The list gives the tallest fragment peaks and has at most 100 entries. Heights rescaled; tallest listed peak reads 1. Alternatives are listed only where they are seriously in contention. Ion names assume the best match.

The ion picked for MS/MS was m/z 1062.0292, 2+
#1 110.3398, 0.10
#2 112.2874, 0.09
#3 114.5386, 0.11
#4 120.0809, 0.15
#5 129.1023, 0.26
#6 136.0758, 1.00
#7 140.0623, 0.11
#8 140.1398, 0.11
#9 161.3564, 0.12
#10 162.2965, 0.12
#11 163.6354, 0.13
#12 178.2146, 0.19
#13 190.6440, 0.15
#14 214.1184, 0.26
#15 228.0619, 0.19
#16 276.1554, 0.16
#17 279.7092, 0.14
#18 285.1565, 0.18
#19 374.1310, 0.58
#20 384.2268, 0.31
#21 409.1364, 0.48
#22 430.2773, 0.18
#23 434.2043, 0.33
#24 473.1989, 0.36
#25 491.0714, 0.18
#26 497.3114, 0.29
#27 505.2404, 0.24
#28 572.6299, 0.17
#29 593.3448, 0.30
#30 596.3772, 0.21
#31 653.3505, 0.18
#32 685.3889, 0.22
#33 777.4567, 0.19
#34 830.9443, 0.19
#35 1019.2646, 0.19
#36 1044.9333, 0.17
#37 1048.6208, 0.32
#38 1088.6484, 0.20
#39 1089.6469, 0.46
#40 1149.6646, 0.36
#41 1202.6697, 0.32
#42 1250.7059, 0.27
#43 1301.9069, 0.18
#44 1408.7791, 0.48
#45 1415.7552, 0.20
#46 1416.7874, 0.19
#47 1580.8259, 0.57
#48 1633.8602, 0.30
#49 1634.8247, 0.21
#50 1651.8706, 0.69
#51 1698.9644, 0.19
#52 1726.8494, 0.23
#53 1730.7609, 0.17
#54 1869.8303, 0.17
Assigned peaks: -
Best match: not identified
Precursor neutral mass: 2122.044 Da

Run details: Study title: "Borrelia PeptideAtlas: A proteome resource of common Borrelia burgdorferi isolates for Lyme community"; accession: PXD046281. Derived from Borreliella burgdorferi. Sample details: run type: fraction series; strain: B31-5A4; extract: total proteome, high pH reversed-phase fractionation; fraction: fraction 2.